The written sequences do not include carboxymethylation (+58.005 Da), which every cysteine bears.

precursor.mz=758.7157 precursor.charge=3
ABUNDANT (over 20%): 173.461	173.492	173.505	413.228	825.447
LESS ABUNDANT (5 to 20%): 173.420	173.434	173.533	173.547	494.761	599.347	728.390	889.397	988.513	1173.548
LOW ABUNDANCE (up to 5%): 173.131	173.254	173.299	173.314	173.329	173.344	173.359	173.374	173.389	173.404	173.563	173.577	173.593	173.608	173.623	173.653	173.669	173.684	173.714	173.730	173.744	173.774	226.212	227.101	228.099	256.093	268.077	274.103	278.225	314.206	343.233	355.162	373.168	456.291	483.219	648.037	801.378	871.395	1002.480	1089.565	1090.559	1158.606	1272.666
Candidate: DGTVLCELINGLYPEGQAPVK
Probability correct: 99%
Theoretical neutral mass: 2273.1249 Da | Mass error: +0.1 ppm | Explained intensity: 37% | Backbone bonds with an ion: 11 of 20 | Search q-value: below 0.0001 | Neutral mass: 2273.125 Da | Order taken from the database: D1-T3, L5-L8, G16-A18, P19-K21
Explained peaks: 256.09 b3-H2O+, 274.10 b3+, 314.21 int. TVL, 343.23 y3+, 355.16 b4-H2O+, 373.17 b4+, 413.23 y8++, 483.22 int. PEGQA, 494.76 y9++, 599.35 y6+, 728.39 y7+, 825.45 y8+, 871.40 b8-H2O+, 889.40 b8+, 988.51 y9+, 1002.48 b9+, 1158.61 y11+, 1173.55 b11+, 1272.67 y12+

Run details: The sample was obtained from Sus scrofa. Sample details: material: vocal fold; treatment: decellularized. Protease used: trypsin. Tandem mass spectra were obtained on Orbitrap Fusion.